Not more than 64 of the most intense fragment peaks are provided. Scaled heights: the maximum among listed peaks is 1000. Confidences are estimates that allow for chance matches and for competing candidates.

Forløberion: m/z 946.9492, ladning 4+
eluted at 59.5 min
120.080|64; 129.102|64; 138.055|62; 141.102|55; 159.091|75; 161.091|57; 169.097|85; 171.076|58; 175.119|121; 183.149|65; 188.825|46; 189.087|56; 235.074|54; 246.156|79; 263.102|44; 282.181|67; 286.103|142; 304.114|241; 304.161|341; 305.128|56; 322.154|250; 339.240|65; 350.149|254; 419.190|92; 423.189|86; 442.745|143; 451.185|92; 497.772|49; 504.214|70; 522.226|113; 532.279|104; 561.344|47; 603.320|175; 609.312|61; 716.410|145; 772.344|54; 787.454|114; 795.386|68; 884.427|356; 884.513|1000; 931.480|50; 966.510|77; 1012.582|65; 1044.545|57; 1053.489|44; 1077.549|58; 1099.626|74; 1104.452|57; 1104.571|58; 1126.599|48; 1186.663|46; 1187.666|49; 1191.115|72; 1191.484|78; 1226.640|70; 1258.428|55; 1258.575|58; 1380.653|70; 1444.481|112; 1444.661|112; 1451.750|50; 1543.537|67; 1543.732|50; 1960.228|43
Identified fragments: 304.161 -> y2 | 304.114 -> b3 | 603.320 -> y5 | 442.745 -> y8 2+ | 286.103 -> b3-H2O | 175.119 -> y1 | 522.226 -> b5 | 532.279 -> y4 | 419.190 -> y3 | 451.185 -> b4 | 423.189 -> a4 | 504.214 -> b5-H2O | 282.181 -> API internal | 339.240 -> PIK internal | 120.080 -> immonium F | 171.076 -> b2-H2O | 161.091 -> a2 | 189.087 -> b2 | 497.772 -> y9-H2O 2+
Likeliest peptide: STDFAPIKEDFGQEKKTDDVEAM(ox)SSQPALALDER (probable)
PTMs: oxidation on M23 | Chemical formula: C161H254N42O61S | Calculated mass: 3783.7785 Da | Precursor error: -2.9 ppm | Explained intensity: 32% | Species: Homo sapiens | Order taken from the database: S1-T2, P6-Q26, P27-L29

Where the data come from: This one is from Homo sapiens. Conditions of this sample: clinical group: histologically normal; time: adult; material: frontal cortex; extract: basic reversed-phase peptide fractionation; method: basic reversed-phase fractionation, LTQ Orbitrap Elite; fraction: 23. The digesting enzyme was trypsin. Fragmentation by HCD.